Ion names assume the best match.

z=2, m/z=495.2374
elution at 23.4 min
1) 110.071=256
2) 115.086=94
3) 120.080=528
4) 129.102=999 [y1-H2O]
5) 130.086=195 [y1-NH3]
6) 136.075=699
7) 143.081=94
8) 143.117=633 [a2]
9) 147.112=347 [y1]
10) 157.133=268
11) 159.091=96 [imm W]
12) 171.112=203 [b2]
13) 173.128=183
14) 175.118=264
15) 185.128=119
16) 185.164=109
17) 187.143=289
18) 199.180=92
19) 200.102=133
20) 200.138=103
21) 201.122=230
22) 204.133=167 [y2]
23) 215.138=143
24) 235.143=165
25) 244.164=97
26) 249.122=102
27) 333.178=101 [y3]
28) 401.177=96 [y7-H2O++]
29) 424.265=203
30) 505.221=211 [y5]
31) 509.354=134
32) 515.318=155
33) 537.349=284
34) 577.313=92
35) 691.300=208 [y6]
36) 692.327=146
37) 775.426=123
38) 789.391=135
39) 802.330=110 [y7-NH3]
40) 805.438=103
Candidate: GLQWGDEGK
Chance of being right: 99%
Modified residues: none
Formula: C43H64N12O15
Calculated monoisotopic mass: 988.4614 Da
Error: -1.2 ppm
Matched intensity: 39%
Bonds covered: 6 of 8
Neutral mass: 988.460 Da
Specificity: one end was not made by the enzyme
Order not shown by the fragments: G1-L2, G5-D6

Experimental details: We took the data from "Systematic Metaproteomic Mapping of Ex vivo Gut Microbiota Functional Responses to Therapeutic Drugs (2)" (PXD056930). The study tests how 312 therapeutic compounds affect the metaproteomes of six ex vivo cultured human gut microbiota, looking at functional redundancy and antimicrobial resistance proteins. This deposit holds two label-free runs from the drug-screen plates. Sample details: organism: human gut metagenome; material: feces (ex vivo cultured gut microbiota). Digestion protease: trypsin. Acquisition: HCD on Orbitrap Exploris 480.